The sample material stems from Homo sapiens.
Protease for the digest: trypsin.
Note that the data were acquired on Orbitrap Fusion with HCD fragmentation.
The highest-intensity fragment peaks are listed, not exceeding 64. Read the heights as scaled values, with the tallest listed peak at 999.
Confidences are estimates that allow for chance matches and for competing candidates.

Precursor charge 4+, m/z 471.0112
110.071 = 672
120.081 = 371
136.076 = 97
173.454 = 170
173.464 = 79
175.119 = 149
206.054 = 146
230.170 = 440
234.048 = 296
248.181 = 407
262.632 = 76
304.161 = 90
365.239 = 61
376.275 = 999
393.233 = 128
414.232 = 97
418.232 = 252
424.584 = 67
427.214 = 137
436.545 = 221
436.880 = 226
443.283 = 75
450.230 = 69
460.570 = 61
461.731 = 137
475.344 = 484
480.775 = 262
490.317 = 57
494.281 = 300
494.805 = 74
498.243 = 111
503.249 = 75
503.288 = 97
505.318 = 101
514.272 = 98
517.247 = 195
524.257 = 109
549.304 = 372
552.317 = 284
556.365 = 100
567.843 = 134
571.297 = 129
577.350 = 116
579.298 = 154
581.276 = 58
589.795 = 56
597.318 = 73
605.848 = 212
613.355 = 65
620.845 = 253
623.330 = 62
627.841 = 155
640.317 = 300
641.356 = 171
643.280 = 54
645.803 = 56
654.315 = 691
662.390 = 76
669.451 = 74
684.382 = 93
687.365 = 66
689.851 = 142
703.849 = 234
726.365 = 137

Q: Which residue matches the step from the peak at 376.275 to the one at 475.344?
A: The residue mass of valine (V) is 99.068, which matches the gap of 99.069.

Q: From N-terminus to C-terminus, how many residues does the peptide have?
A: It has 11 residues.

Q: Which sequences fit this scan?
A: (+229.16)-YTFHDREEVVK(+229.16) (prob. 0.99)

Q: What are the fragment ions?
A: 376.28 = y1, 654.32 = b8 2+, 110.07 = imm(H), 475.34 = y2, 230.17 = cleaved tag, 120.08 = imm(F), 494.28 = b2, 552.32 = y7 2+, 620.85 = y8 2+, 703.85 = b9 2+, 436.88 = b8 3+ iso1, 436.55 = b8 3+, 393.23 = b1, 136.08 = imm(Y), 414.23 = y8 3+, 494.81 = y6 2+, 613.36 = a3, 365.24 = a1, 581.28 = b7-NH3 2+, 589.80 = b7 2+, 645.80 = b8-NH3 2+

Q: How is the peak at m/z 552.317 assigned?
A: The peak at m/z 552.317 is y7 2+: the last 7 residues (DREEVVK), charge 2+.

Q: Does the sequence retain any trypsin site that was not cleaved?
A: 1 found, after R6.